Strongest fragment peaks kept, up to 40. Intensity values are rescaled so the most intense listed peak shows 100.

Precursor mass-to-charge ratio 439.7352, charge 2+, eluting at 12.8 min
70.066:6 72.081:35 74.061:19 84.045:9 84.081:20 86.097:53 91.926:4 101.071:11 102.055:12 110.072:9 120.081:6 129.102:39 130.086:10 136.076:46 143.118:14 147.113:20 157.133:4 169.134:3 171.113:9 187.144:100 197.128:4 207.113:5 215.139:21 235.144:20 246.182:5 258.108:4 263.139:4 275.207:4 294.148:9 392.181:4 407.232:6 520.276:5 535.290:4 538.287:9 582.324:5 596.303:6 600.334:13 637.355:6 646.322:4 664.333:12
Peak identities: 74.061 (a1), 84.045 (Imm-E-H2O), 84.081 (Imm-K-NH3), 86.097 (Imm-L/I), 101.071 (Imm-Q), 102.055 (Imm-E), 129.102 (y1-H2O), 130.086 (y1-NH3), 147.113 (y1), 187.144 (a2), 197.128 (b2-H2O), 215.139 (b2), 258.108 (int(EQ)), 294.148 (y2), 407.232 (y3), 535.290 (y4), 600.334 (y5-CH4SO), 646.322 (y5-H2O), 664.333 (y5)
Proposed peptide: TLEQLM(ox)K
Confidence: 99%
Cleavages seen: 5 of 6
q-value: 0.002
Protein match: Aminoglycoside phosphotransferase (Cthe_0424, A3DCI3)
Position in protein: 76-82
Order not shown by the fragments: T1-L2

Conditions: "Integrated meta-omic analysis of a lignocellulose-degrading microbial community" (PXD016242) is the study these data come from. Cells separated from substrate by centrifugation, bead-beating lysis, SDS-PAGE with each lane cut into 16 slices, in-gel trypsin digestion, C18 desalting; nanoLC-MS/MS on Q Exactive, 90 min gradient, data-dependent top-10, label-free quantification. Conditions of this sample: organism: SEM1b microbial consortium (Ruminiclostridium thermocellum, Coprothermobacter proteolyticus, Methanothermobacter thermautotrophicus and others); material: cells from culture; medium: spruce cellulose medium; time: 13 h. The peptides come from proteins digested with trypsin. Mass spectrometer: Q Exactive. Fragmentation method: HCD.